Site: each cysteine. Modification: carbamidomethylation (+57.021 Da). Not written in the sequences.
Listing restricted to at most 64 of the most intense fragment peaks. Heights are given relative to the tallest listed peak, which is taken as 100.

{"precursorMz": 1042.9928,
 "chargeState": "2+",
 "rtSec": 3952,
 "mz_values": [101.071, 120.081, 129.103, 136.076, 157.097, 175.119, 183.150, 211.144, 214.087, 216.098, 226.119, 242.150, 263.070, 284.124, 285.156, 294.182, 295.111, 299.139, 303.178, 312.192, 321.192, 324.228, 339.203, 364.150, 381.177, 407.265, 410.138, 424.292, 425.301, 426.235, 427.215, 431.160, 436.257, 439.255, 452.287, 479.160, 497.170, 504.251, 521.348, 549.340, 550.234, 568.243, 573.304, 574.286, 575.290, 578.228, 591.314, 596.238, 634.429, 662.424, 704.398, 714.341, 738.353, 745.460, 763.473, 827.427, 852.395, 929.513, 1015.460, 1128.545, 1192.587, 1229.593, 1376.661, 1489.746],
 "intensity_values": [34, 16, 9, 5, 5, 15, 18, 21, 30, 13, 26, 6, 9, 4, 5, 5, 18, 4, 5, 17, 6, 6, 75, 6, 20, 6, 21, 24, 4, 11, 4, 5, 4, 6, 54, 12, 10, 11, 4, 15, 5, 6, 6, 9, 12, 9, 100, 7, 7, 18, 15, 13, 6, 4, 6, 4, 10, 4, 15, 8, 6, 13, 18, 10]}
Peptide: FM[Oxidation]DSVIFTLYNYASNQR
Chance of being right: 0.99
Modifications: oxidation on M2
Molecular formula: C94H137N23O29S
Calculated monoisotopic mass: 2083.9673 Da
Bond coverage: 14 of 16
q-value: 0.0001
Observed mass: 2083.971 Da
Stretches of unproven order: F1-M2, S14-N15
Peak labels: y1 (175.119), y2 (303.178), y4 (504.251), y5 (575.290), y6 (738.353), y7 (852.395), y8 (1015.460), y9 (1128.545), y10 (1229.593), y11 (1376.661), y12 (1489.746), b2 (295.111), b3 (410.138), b4 (497.170), b5 (596.238), b4-H2O (479.160), b5-H2O (578.228), a5 (568.243), imm Q (101.071), imm F (120.081), imm Y (136.076)

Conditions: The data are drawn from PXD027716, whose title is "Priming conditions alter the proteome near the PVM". Organism: Mus musculus. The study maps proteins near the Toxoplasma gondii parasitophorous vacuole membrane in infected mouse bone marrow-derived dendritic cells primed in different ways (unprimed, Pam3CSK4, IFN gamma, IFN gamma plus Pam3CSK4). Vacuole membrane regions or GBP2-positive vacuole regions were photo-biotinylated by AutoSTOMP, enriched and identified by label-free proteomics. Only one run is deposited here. The peptides result from digestion with trypsin. Instrument and fragmentation method: Q Exactive HF, HCD.